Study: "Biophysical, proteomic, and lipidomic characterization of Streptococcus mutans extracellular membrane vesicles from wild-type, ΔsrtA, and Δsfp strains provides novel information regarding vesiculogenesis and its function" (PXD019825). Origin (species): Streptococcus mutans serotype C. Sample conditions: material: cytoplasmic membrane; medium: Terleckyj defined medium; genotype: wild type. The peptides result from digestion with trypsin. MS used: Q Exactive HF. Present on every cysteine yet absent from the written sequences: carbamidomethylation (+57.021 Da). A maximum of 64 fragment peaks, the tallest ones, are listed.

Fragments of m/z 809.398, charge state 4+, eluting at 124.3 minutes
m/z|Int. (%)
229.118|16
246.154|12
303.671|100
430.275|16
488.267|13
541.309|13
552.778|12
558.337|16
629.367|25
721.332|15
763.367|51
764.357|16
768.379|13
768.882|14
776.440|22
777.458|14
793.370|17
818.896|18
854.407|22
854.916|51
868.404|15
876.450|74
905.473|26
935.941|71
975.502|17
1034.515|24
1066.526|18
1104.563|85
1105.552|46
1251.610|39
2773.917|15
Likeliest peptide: SAFKAEEIVEFLYATSNGDKEEFAQALAR - 90%
Molecular formula: C145H220N36O48; Monoisotopic mass: 3233.5881 Da; Share of listed intensity explained: 66%
Ion assignments: 229.118 internal-VE; 246.154 y2; 430.275 y4; 488.267 b9^2; 541.309 y5-17; 552.778 b10^2; 558.337 y5; 629.367 y6; 763.367 b7; 768.379 y14^2; 768.882 y14^2 iso1; 776.440 y7; 818.896 y15^2; 854.407 y16^2; 876.450 b8; 905.473 y8; 935.941 y17^2; 975.502 b9; 1034.515 y9; 1104.563 b10; 1251.610 b11